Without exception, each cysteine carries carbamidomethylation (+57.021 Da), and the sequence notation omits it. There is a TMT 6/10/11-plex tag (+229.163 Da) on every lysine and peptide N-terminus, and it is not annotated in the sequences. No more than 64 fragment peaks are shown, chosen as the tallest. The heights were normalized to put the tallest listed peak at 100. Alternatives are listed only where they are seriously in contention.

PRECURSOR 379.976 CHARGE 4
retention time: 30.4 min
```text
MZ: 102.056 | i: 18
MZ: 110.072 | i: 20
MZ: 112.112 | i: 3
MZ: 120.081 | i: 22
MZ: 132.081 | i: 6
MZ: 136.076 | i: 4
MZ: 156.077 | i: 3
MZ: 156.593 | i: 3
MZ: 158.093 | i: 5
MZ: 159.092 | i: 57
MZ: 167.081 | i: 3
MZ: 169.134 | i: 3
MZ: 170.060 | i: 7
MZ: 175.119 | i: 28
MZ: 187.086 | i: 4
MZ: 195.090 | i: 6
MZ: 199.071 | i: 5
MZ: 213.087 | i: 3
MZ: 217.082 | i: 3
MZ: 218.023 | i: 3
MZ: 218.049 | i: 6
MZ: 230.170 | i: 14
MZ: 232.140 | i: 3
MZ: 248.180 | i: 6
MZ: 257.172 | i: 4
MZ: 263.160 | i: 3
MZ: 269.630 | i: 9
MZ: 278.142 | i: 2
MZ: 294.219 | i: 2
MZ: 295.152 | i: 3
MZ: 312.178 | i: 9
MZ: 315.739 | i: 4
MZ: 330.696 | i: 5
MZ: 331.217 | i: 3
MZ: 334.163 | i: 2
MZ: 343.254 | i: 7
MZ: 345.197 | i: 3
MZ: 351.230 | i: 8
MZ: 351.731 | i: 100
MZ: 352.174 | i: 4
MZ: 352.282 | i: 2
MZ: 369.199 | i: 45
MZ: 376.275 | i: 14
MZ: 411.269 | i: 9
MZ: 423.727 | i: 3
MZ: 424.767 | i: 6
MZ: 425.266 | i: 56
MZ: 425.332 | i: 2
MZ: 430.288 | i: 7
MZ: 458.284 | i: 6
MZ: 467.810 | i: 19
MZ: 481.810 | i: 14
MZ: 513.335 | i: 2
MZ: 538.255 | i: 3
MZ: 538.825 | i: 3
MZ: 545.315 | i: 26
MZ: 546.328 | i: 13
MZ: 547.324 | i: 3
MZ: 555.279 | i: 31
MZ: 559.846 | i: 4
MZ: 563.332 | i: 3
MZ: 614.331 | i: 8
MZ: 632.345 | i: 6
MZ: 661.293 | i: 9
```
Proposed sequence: KDFIWGHR
Match probability: 0.99
Theoretical neutral mass: 1515.8716 Da
Share of listed intensity explained: 61%
Bond coverage: 7 of 7
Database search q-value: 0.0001
Precursor neutral mass: 1515.875 Da
Order taken from the database: none
Peaks accounted for:
m/z 110.072: imm H
m/z 120.081: imm F
m/z 156.593: y2^2+
m/z 158.093: y1-NH3
m/z 159.092: imm W
m/z 175.119: y1
m/z 230.170: cleaved tag
m/z 269.630: y4-NH3^2+
m/z 278.142: y4^2+
m/z 294.219: b1^2+
m/z 295.152: y2-NH3
m/z 312.178: y2
m/z 351.731: b2^2+
m/z 352.174: y3-NH3
m/z 369.199: y3
m/z 425.266: b3^2+
m/z 481.810: b4^2+
m/z 538.255: y4-NH3
m/z 555.279: y4

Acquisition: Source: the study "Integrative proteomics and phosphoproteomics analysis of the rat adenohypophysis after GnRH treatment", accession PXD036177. Species of origin: Rattus norvegicus. Recorded for this sample: material: adenohypophysis; multiplexed conditions: negative control and GnRH (gonadorelin) treated. Digestion: trypsin. Instrument: Q Exactive HF (fragmentation by HCD).